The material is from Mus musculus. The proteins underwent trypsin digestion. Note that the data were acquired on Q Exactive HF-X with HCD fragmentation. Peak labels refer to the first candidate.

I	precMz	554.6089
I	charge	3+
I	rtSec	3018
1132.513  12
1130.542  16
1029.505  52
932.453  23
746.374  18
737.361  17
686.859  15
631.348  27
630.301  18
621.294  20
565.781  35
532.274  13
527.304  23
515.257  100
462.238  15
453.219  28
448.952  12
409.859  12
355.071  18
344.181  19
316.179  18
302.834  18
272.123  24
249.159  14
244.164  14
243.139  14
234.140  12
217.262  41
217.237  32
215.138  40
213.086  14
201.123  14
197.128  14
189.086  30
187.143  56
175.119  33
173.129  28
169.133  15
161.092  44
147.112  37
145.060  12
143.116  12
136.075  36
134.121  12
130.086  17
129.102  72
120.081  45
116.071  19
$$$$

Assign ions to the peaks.
147.112 y1; 631.348 y5; 316.179 y5^2; 746.374 y6; 932.453 y7; 1029.505 y8; 515.257 y8^2; 565.781 y9^2; 630.301 y10^2; 737.361 y12^2; 189.086 b2; 1130.542 b10; 129.102 y1-H2O; 130.086 y1-NH3; 621.294 y10-H2O^2; 272.123 b3-H2O; 161.092 a2; 187.143 int(TL-CO); 197.128 int(TL-H2O); 215.138 int(TL); 344.181 int(TLE)

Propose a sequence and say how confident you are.
TSTLETPWDVRNDK, firm